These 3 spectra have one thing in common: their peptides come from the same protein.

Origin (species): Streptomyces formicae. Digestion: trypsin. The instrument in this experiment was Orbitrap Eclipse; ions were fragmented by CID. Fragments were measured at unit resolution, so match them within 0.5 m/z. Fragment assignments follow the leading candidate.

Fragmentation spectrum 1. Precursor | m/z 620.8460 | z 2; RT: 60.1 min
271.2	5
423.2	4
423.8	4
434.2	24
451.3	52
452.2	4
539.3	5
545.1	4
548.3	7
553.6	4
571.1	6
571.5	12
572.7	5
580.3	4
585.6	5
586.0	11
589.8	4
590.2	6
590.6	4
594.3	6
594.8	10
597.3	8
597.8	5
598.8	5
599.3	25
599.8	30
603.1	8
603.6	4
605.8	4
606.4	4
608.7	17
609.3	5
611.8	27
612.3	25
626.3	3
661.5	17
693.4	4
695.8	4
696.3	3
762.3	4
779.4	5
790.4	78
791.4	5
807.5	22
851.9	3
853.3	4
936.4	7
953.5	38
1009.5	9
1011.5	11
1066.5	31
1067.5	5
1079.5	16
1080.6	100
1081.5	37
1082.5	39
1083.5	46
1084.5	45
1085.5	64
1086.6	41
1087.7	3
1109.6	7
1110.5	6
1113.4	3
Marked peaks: 451.3 = y3, 580.3 = y4, 693.4 = y5, 807.5 = y6, 434.2 = b1, 548.3 = b2, 661.5 = b3, 790.4 = b4, 953.5 = b5, 1066.5 = b6, 271.2 = y2-NH3, 936.4 = b5-NH3, 611.8 = p-H2O++, 452.2 = y3 iso1, 791.4 = b4 iso1, 1067.5 = b6 iso1
Sequences that fit:
1. [+304.2071]-ENLEYLR - almost certain, 99%

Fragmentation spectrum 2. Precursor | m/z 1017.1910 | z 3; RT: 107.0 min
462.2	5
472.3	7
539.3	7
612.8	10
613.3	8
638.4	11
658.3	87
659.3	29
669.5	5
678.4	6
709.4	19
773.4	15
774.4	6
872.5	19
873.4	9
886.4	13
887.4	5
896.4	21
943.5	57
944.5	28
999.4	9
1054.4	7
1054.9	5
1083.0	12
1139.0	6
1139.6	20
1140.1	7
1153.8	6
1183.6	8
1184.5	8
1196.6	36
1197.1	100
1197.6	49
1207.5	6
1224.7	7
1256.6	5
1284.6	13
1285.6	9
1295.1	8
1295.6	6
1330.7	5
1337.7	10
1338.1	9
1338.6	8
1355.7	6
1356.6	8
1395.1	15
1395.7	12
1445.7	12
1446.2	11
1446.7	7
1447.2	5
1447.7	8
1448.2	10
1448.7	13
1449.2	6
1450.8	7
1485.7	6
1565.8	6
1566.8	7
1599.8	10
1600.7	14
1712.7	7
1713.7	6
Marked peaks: 462.2 = y4, 658.3 = y6, 773.4 = y7, 886.4 = y8, 1183.6 = y10, 1284.6 = y11, 1355.7 = y12, 678.4 = y12++, 1599.8 = y14, 1712.7 = y15, 1338.1 = y24++, 539.3 = b2, 638.4 = b3, 709.4 = b4, 872.5 = b5, 943.5 = b6, 1153.8 = b8, 1224.7 = b9, 612.8 = b9++, 1450.8 = b11, 1565.8 = b12, 1083.0 = b17++, 1139.6 = b18++, 1197.1 = b19++, 1295.1 = b21++, 1330.7 = b22++, 1395.1 = b23++, 1197.6 = y22-H2O++, 659.3 = y6 iso1, 873.4 = b5 iso1, 887.4 = y8 iso1, 944.5 = b6 iso1, 1285.6 = y11 iso1, 1566.8 = b12 iso1, 1713.7 = y15 iso1
Sequences that fit:
1. [+304.2071]-AYVAYAPLAILDEATC[+57.0215]HLDPVAESR - almost certain, 99%

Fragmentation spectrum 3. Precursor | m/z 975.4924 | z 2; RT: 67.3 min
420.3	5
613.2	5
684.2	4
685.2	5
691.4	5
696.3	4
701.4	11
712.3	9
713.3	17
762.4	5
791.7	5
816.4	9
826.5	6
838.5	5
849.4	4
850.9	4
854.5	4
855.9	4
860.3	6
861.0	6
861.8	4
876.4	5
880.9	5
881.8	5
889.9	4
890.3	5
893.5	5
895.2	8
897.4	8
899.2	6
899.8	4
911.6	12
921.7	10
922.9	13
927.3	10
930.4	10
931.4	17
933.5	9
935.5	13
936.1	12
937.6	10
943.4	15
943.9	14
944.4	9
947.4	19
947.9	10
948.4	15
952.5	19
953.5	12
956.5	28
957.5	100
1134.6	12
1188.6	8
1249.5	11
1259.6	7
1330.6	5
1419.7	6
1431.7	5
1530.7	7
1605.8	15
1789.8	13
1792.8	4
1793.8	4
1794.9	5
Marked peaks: 701.4 = y7, 816.4 = y8, 931.4 = y9, 1188.6 = y12, 1259.6 = y13, 1431.7 = y15, 1530.7 = y16, 420.3 = b1, 691.4 = b4, 762.4 = b5, 1134.6 = b9, 1249.5 = b10, 1419.7 = b12, 1605.8 = b14
Sequences that fit:
1. [+304.2071]-DVTAAGAEDDVAADLGR - almost certain, 99%

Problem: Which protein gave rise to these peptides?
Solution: ABC transporter ATP-binding protein (KY5_2386c, A0A291Q7J4).

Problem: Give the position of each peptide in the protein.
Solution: DVTAAGAEDDVAADLGR (205-221), ENLEYLR (420-426), AYVAYAPLAILDEATCHLDPVAESR (476-500).

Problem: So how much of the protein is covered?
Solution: Sequence coverage is 8% (49 of 625 residues).